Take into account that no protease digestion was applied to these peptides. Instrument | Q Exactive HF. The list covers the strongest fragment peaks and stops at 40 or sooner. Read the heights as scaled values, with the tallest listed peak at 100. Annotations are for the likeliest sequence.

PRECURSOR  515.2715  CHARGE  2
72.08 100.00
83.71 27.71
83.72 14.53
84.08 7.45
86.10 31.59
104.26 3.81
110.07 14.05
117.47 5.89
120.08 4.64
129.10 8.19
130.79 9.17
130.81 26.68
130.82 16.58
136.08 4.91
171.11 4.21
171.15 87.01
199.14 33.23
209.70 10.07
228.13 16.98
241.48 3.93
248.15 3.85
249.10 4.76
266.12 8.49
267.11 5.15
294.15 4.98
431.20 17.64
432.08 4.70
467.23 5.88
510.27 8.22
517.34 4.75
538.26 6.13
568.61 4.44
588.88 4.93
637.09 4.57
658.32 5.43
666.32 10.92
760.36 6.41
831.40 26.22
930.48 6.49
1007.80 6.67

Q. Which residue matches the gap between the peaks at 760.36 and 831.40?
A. Difference 71.04, in line with alanine (A) (residue mass 71.04).

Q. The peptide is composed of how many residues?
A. Number of residues: 9.

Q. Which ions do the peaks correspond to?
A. 294.15 = y2, 431.20 = y3, 760.36 = y6, 831.40 = y7, 930.48 = y8, 199.14 = b2, 171.15 = a2, 171.11 = internal VA, 249.10 = internal EH-H2O, 266.12 = internal HQ, 267.11 = internal EH, 467.23 = internal SLEH, 72.08 = immonium V, 86.10 = immonium L/I, 110.07 = immonium H, 120.08 = immonium F

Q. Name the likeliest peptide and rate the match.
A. VVASLEHQF [near certain, 99%]

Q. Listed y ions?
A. y2, y3, y6, y7 and y8.

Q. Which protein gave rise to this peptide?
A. Inositol 1,4,5-trisphosphate-gated calcium channel ITPR2 (ITPR2, Q14571), residues 1609 to 1617.

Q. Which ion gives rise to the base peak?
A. The identity of the m/z 72.08 peak is immonium V: the immonium ion of valine.